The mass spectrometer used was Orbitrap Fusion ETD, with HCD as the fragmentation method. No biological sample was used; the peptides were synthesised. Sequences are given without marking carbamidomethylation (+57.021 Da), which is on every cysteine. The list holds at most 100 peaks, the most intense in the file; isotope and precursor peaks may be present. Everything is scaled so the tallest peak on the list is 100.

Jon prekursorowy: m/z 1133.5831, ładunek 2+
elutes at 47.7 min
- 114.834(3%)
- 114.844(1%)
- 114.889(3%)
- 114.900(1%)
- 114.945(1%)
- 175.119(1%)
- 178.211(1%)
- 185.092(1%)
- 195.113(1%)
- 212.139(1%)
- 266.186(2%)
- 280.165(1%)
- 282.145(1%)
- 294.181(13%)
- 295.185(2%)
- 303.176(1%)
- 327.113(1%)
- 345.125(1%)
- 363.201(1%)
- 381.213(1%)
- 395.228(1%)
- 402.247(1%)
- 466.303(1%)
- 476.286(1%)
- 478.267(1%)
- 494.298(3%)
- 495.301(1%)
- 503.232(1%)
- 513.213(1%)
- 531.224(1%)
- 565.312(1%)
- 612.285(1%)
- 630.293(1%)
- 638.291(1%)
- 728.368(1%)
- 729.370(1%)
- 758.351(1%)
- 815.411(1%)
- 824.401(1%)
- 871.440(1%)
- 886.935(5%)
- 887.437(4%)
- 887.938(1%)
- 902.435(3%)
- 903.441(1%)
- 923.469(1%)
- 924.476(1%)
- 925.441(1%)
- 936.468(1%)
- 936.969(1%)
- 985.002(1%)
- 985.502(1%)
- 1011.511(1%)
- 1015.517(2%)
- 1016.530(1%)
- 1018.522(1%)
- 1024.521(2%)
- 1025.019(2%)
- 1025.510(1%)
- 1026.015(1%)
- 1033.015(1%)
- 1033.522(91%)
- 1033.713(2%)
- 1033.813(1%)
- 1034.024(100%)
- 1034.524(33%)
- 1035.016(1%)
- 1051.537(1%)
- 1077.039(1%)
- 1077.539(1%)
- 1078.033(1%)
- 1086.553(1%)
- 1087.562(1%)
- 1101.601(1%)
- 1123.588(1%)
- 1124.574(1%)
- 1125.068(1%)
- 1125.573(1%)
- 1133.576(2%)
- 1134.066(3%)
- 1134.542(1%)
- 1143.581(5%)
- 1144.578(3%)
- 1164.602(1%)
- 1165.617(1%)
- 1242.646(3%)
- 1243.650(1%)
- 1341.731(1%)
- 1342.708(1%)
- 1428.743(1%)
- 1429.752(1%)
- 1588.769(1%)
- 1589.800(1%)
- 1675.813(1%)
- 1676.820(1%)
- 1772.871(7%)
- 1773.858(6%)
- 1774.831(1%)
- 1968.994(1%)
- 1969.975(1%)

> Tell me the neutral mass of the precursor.
2265.152 Da, obtained as 2 × (m/z − 1.00728).

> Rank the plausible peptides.
LSPPVPSCSVVGAISSYYVQR
How sure: near certain

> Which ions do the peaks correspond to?
1034.024 is y19++ M+1, 1033.522 is y19++, 1034.524 is y19++ M+2, 294.181 is int PPV, 1772.871 is y16+, 1773.858 is y16+ M+1, 1143.581 is y10+, 886.935 is y16++, 887.437 is y16++ M+1, 1242.646 is y11+, 494.298 is b5+, 902.435 is y7+, 1144.578 is y10+ M+1, 1134.066 is precursor++ M+1, 1133.576 is precursor++, 1015.517 is y8+, 1024.521 is b10+, 295.185 is int PPV M+1, 1243.650 is y11+ M+1, 381.213 is int SPPV, 395.228 is b4+, 903.441 is y7+ M+1, 630.293 is int PSCSVV, 1077.539 is y20++ M+1, 985.502 is y18++ M+1, 565.312 is y4+, 175.119 is y1+, 303.176 is y2+, 1086.553 is y9+, 1025.510 is b10+ M+1, 1428.743 is y13+, 476.286 is b5-H2O+, 887.938 is y16++ M+2, 531.224 is int PSCSV, 985.002 is y18++, 1125.068 is precursor-H2O++ M+1, 815.411 is y6+, 195.113 is int PP, 280.165 is b3-H2O+, 402.247 is y3+, 1016.530 is y8+ M+1, 1124.574 is precursor-H2O++, 1077.039 is y20++, 1341.731 is y12+, 1588.769 is y14+, 1675.813 is y15+, 1429.752 is y13+ M+1, 495.301 is b5+ M+1, 478.267 is int PPVPS, 1087.562 is y9+ M+1, 345.125 is int PSC, 936.969 is y17++ M+1, 282.145 is int SPP, 1123.588 is b11+, 728.368 is y5+, 936.468 is y17++, 1035.016 is y19++ M+3, 466.303 is a5+, 185.092 is int SP, 1969.975 is y18+ M+1, 638.291 is int PPVPSC, 1125.573 is precursor-H2O++ M+2, 1968.994 is y18+, 925.441 is b9+, 1676.820 is y15+ M+1, 729.370 is y5+ M+1, 1078.033 is y20++ M+2, 327.113 is int PSC-H2O

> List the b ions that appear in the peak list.
b4, b5, b9, b10 and b11.

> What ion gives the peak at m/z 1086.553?
m/z 1086.553 is labelled y9+, which refers to the last 9 residues (AISSYYVQR), charge 1+.